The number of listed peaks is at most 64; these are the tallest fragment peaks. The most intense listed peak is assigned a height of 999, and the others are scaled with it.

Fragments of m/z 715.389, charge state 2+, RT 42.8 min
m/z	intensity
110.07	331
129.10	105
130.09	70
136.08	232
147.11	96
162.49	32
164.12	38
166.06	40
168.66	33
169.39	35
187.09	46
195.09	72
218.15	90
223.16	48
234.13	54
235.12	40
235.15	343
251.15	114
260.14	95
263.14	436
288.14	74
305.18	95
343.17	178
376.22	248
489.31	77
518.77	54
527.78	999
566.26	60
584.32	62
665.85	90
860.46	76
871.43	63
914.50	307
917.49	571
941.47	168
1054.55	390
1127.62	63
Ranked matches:
- VYIHGGGWALASAK 0.99
Modifications: none
Elemental formula: C67H100N18O17
Explained intensity: 80%
Bonds covered: 10 of 13
Species: Homo sapiens
Neutral mass: 1428.763 Da
Order not shown by the fragments: G6-A9
Ion assignments: 110.07 (imm H), 129.10 (y1-18), 130.09 (y1-17), 136.08 (imm Y), 147.11 (y1), 195.09 (internal HG), 218.15 (y2), 223.16 (internal IH-28), 235.15 (a2), 251.15 (internal IH), 263.14 (b2), 305.18 (y3), 376.22 (b3), 489.31 (y5), 518.77 (b10-18^2), 527.78 (b10^2), 584.32 (y12^2), 665.85 (y13^2), 860.46 (y9), 917.49 (y10), 941.47 (b9), 1054.55 (b10)

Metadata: The sample under study is from Homo sapiens. Fragmentation type: HCD.